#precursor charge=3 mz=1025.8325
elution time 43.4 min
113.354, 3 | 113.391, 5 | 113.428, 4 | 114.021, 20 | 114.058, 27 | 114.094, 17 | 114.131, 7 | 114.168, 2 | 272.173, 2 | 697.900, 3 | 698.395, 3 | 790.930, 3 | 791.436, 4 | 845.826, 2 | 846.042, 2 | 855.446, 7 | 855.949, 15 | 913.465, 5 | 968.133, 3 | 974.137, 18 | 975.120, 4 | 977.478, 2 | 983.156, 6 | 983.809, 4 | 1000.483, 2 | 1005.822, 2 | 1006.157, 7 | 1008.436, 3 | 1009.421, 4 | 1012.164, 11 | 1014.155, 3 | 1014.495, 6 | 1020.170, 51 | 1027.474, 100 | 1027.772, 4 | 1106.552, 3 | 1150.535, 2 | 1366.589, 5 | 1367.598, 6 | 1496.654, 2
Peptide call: ERQQHGEKEEDEGEQPRPFPFPRPR
Est. probability: 60%
Lower-ranked matches: something else (40%)
Measured neutral mass: 3074.476 Da
Matched peaks: 272.173 = y2; 697.900 = y11²⁺; 790.930 = y13²⁺; 791.436 = y13²⁺+i; 855.446 = y14²⁺; 977.478 = y16²⁺; 1020.170 = precursor-NH3³⁺; 1366.589 = b11; 1367.598 = b11+i

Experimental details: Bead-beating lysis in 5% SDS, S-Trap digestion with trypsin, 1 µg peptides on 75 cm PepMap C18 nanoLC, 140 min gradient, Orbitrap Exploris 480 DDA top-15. Protease: trypsin. Measured on Orbitrap Exploris 480 (HCD).